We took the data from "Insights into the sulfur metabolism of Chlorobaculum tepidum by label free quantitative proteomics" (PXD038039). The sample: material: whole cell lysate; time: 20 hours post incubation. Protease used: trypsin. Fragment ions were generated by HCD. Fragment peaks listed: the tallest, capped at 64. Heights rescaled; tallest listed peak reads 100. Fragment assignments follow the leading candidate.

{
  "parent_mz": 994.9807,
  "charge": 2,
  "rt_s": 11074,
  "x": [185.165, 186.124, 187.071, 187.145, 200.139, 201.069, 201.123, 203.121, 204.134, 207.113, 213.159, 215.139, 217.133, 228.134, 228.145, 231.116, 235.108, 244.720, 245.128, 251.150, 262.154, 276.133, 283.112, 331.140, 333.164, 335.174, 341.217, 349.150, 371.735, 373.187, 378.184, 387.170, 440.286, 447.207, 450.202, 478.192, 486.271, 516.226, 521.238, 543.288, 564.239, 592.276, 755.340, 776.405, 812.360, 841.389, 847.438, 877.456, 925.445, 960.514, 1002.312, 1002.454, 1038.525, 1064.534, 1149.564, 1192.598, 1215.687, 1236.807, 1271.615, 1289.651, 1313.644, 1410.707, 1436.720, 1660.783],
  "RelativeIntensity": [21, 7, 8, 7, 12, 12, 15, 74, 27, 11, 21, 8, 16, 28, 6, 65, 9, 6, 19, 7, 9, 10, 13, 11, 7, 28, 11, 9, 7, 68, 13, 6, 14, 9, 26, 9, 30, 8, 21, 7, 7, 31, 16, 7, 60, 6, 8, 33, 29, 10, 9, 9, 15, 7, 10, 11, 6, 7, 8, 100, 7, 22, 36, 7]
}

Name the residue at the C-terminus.
K, that is, lysine.

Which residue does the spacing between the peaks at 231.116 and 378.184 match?
Observed 147.068, residue mass 147.068, matched to phenylalanine (F).

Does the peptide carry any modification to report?
No, there is none to report.

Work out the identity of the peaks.
y2 +GK: 204.134
y3 +M: 335.174
y4 +D: 450.202
y5 +A: 521.238
y6 +A: 592.276
y7 +Y: 755.340
y8 +G: 812.360
y9 +I: 925.445
y10 +L: 1038.525
y12 +FQ: 1313.644
y13 +P: 1410.707
b2 +MV: 231.116
b3 +F: 378.184
y2-18: 186.124
y11-17: 1149.564
b4-18: 447.207
a2: 203.121
int. FSN-18: 331.140
int. FSN: 349.150
int. PFQ: 373.187
int. PFQL: 486.271

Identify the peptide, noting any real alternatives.
MVFSNPFQLIGYAADMGK - 0.99

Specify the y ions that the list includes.
y2, y3, y4, y5, y6, y7, y8, y9, y10, y12 and y13.

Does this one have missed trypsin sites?
The peptide contains none.